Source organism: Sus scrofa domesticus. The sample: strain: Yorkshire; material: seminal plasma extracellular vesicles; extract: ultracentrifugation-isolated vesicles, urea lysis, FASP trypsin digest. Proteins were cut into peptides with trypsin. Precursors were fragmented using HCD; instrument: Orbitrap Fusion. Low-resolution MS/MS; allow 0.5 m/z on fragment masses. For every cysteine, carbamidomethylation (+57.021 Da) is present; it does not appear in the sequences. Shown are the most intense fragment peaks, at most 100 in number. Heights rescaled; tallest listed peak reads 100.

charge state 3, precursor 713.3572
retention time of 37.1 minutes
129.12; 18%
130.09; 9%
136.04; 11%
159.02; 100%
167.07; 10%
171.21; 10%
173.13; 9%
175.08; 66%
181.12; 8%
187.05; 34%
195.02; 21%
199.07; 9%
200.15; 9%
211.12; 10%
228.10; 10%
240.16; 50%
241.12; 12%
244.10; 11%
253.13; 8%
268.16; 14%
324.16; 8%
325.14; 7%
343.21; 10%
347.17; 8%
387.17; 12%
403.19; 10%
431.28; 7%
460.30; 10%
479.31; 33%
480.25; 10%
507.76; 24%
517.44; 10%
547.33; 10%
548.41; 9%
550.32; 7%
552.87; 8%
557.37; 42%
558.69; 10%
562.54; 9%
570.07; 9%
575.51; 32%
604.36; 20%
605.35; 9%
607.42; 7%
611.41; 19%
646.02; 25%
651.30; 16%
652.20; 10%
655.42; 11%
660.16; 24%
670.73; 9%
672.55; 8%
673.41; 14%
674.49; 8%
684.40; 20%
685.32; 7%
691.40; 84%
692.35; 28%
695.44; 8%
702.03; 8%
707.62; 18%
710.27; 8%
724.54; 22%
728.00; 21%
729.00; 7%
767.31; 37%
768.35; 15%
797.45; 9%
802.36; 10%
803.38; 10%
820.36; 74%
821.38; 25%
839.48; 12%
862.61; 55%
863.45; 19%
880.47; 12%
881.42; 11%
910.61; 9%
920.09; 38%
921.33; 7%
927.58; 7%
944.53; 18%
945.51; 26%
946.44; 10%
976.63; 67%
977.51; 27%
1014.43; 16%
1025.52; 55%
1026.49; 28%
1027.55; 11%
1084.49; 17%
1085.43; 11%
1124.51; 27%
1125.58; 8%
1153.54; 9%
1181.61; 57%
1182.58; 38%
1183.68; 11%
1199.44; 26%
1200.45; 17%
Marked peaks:
y1	175.08
y3	347.17
y4	460.30
y5	547.33
y6	604.36
y7	691.40
y8	820.36
y9++	479.31
y10	1014.43
y10++	507.76
y11++	557.37
y14++	728.00
y16++	862.61
y16+++	575.51
y17++	920.09
y18++	976.63
b2	187.05
b6	684.40
b9	1025.52
b10	1124.51
b11	1181.61
b12++	660.16
b13++	724.54
y8-H2O	802.36
a2	159.02
a4	387.17
precursor-H2O+++	707.62
y6 M+1	605.35
b6 M+1	685.32
y7 M+1	692.35
y8 M+1	821.38
b9 M+1	1026.49
b10 M+1	1125.58
b11 M+1	1182.58
Call: SVIDLRPEDVGHESGSLGDR
How sure: 99%
Could also be: n/a
Chemical formula: C88H144N28O34; Calculated mass: 2137.0400 Da; Precursor mass error: +4.6 ppm; Backbone bonds with an ion: 14 of 19; Protein match: Synaptotagmin-like protein 4 (SYTL4, A0A8D1Y5H9); Protein positions: 324-343; Organism: Sus scrofa; Observed mass: 2137.050 Da; Order taken from the database: S1-V2, L5-R6, P7-D9, G18-D19